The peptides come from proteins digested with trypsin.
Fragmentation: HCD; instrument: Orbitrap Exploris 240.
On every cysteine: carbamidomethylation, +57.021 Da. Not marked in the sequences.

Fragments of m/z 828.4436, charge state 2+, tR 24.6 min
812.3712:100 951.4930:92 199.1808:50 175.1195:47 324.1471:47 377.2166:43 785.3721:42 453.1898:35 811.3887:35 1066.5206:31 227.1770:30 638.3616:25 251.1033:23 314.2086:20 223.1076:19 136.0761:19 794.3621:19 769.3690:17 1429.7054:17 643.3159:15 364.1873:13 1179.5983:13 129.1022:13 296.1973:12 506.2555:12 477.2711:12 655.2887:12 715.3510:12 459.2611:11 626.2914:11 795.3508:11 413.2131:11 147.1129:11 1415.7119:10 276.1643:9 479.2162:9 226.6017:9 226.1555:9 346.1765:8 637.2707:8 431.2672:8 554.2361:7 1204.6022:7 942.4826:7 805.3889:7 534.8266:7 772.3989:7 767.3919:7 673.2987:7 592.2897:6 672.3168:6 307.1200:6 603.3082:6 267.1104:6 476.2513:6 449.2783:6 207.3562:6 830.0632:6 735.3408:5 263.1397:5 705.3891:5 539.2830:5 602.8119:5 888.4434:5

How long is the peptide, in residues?
The peptide has 14 residues.

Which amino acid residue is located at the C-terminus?
That is lysine (K).

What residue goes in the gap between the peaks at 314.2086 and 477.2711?
A gap of 163.0625 fits tyrosine (Y), residue mass 163.0633.

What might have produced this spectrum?
- ILSYLDPSEPKHEK | 99%

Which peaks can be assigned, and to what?
| m/z | ion |
|---|---|
| 147.11 | y1 +K |
| 413.21 | y3 +HE |
| 638.36 | y5 +PK |
| 767.39 | y6 +E |
| 951.49 | y8 +PS |
| 476.25 | y8(2+) |
| 1066.52 | y9 +D |
| 1179.60 | y10 +L |
| 1429.71 | y12 +SY |
| 715.35 | y12(2+) |
| 227.18 | b2 +IL |
| 314.21 | b3 +S |
| 477.27 | b4 +Y |
| 705.39 | b6 +LD |
| 129.10 | y1-H2O |
| 296.20 | b3-H2O |
| 459.26 | b4-H2O |
| 199.18 | a2 |
| 449.28 | a4 |
| 346.18 | internal-LSY-H2O |
| 364.19 | internal-LSY |
| 479.22 | internal-SYLD |
| 539.28 | internal-PSEPK |
| 136.08 | imm. Y |

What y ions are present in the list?
y1, y3, y5, y6, y8, y9, y10 and y12.